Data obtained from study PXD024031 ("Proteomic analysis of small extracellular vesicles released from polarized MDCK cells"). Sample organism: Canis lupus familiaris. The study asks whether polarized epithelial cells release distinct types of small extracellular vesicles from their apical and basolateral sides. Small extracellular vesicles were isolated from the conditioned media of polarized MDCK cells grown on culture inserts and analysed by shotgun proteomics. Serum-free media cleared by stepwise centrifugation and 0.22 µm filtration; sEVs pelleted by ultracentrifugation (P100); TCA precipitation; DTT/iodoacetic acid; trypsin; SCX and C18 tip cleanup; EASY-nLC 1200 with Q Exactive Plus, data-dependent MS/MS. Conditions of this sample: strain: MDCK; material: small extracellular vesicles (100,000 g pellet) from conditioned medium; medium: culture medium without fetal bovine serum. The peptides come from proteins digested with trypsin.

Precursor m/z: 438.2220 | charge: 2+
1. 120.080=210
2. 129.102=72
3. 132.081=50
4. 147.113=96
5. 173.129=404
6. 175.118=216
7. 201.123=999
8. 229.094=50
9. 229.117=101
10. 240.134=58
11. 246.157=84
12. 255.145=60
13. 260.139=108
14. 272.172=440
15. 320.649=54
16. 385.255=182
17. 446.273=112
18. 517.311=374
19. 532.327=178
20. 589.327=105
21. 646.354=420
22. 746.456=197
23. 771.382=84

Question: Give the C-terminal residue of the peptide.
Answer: The residue is arginine (R).

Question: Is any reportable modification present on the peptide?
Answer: No, none to report.

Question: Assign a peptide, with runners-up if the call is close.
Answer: NNDFLPR (confidence 98%)

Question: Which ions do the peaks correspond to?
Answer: imm. F = 120.080, y1 = 175.118, b2 = 229.094, y2-17 = 255.145, y2 = 272.172, y3 = 385.255, y4 = 532.327

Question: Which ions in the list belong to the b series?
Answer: b2.

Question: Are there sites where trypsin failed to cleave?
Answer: Zero missed sites.

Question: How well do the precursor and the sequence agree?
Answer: The m/z should be 438.2221 in theory, so the error is -0.3 ppm.

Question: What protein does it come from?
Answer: ADAM metallopeptidase domain 9 (ADAM9, A0A8C0N948), residues 103 to 109.